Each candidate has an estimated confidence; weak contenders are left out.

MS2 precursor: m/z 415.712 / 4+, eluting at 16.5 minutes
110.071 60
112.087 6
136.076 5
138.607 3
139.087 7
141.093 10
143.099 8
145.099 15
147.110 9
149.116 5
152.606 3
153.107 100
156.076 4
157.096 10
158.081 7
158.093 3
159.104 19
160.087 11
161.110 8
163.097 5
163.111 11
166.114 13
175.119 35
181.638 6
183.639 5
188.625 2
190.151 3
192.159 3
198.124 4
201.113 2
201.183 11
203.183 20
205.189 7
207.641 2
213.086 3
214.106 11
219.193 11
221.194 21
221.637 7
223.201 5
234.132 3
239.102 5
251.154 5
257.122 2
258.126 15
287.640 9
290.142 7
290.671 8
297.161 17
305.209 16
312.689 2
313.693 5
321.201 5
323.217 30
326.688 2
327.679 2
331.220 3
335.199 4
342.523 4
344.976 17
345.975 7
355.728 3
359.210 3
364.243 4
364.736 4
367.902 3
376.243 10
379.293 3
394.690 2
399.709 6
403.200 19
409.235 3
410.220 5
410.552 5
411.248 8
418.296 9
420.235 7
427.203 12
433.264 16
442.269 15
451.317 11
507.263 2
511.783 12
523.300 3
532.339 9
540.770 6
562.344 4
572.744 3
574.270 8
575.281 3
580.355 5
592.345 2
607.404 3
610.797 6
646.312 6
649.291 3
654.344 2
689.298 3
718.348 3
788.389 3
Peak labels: 175.119 is y1 | 290.142 is y2 | 427.203 is y3 | 214.106 is y3^2 | 574.270 is y4 | 287.640 is y4^2 | 442.269 is b1 | 221.637 is b1^2 | 158.093 is y1-17 | 110.071 is immonium H | 112.087 is immonium R-17 | 305.209 is cleaved tag
Best match: [iTRAQ8plex]-HSDTRGQFHDR
Conf.: 95%
PTMs: an iTRAQ 8-plex tag on the N-terminus; Formula: C62[13C]7H106N25[15N]O22; Monoisotopic mass: 1658.8180 Da; Intensity explained: 21%; Cleavages seen: 5 of 10; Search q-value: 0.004; Protein: Ectopic P granules protein 5-like (C7M84_021366, A0A423S9P7); Protein positions: 622-632; Taxon: Penaeus vannamei; Cleavage: one end was not made by the enzyme; Residues the ladder does not order: S2-Q7

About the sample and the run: Sampled organism(s): Penaeus vannamei. Sample details: material: hepatopancreas; treatment: white spot syndrome virus infection; time: 12 h post infection. The digestion used trypsin. Data acquired on Q Exactive HF.